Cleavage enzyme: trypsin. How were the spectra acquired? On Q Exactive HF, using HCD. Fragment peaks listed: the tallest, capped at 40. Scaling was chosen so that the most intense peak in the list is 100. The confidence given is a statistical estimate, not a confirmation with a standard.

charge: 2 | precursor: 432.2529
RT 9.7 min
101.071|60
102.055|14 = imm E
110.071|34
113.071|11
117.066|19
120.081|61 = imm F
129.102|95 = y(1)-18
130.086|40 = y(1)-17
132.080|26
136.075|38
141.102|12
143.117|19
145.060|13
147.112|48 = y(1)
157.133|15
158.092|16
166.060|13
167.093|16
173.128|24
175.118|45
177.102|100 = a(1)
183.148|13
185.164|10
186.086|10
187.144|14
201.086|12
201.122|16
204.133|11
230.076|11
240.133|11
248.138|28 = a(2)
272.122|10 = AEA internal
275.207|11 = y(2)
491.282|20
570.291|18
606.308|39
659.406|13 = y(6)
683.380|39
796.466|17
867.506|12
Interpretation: [Carbamidomethyl]-FAEAIKK
P(correct): 60%
Other candidates: something else - 40%
Precursor neutral mass: 862.491 Da